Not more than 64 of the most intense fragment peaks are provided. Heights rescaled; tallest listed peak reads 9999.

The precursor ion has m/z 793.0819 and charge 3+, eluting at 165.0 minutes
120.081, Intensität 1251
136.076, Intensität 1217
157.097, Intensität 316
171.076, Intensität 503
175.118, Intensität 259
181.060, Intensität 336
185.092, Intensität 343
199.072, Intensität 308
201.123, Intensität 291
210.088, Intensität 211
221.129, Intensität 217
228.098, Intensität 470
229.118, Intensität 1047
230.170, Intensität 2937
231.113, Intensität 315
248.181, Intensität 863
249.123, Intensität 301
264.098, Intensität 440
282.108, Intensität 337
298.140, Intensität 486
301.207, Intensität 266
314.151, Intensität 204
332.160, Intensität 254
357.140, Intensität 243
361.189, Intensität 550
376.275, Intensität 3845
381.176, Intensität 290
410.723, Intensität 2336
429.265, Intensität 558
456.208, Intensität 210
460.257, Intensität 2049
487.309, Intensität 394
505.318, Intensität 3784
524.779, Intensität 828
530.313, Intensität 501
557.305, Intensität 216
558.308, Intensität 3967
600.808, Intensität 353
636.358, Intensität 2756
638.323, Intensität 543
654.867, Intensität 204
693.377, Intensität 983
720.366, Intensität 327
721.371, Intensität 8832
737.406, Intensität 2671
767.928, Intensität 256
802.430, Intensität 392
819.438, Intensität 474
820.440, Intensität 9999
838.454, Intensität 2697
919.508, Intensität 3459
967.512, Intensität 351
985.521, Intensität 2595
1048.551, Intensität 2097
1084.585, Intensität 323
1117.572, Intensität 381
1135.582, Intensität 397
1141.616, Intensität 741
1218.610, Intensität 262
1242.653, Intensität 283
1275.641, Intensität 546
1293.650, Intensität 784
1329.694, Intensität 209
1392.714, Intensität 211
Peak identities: 820.440 [b6], 721.371 [b5], 558.308 [b4], 376.275 [y1], 505.318 [y2], 919.508 [b7], 230.170 [tag ion], 636.358 [y3], 838.454 [y5], 737.406 [y4], 985.521 [y6], 410.723 [y5-18^2+], 1048.551 [b8], 120.081 [immonium F], 136.076 [immonium Y], 229.118 [int. VE], 693.377 [a5], 1293.650 [b11], 1141.616 [y8], 429.265 [b3], 1275.641 [b11-18], 530.313 [a4], 1135.582 [b9], 487.309 [y2-18], 802.430 [b6-18], 1117.572 [b9-18], 967.512 [y6-18], 1084.585 [y7], 157.097 [int. GV], 231.113 [int. FT-18], 249.123 [int. FT], 201.123 [int. VE-28], 1242.653 [y9], 301.207 [b1], 1218.610 [b10-18], 221.129 [int. FT-28], 1392.714 [b12], 1329.694 [y10]
Assignment: [+229.1629]-AGAEYVVESTGVFTTMEK[+229.1629]
Posterior probability: 0.99
Formula: C100[13C]8H171N21[15N]2O34S
Cleavages seen: 16 of 17
Protein's organism: Homo sapiens
Neutral mass: 2376.224 Da
Termini: one end was not made by the enzyme
Stretches of unproven order: G2-A3

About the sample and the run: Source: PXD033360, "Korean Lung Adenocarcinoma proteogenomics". Derived from Homo sapiens. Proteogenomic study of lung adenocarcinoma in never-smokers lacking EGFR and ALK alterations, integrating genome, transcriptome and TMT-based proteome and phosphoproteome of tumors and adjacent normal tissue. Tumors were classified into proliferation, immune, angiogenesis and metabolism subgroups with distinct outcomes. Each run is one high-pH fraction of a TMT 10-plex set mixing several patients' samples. Recorded for this sample: material: lung tissue; clinical group: never-smoker lung adenocarcinoma without EGFR or ALK alteration; extract: tryptic peptides, high-pH reversed-phase fraction, global proteome; fraction: 15. Digestion was done with trypsin. Setup: Q Exactive, HCD.